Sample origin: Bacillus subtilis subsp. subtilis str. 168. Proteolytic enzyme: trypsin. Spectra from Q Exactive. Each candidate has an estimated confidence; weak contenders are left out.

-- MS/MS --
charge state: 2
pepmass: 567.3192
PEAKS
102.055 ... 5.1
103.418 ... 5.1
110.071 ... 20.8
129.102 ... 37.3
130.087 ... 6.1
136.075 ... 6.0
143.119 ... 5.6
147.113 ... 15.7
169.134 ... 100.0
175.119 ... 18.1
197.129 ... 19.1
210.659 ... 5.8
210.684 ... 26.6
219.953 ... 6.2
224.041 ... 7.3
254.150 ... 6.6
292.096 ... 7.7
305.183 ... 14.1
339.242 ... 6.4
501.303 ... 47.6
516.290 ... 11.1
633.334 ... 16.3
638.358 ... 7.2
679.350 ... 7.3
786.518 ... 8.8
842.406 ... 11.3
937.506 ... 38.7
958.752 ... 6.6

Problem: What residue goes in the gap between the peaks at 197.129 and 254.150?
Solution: A residue mass of 57.021, that of glycine (G), matches the observed gap of 57.021.

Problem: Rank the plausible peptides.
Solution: PVGLEHPVTGK, probability 0.99

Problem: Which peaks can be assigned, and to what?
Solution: 102.06 E immonium | 110.07 H immonium | 129.10 y1-H2O | 130.09 y1-NH3 | 147.11 y1 | 169.13 a2 | 197.13 b2 | 254.15 b3 | 305.18 y3 | 501.30 y5 | 633.33 b6 | 638.36 y6 | 937.51 y9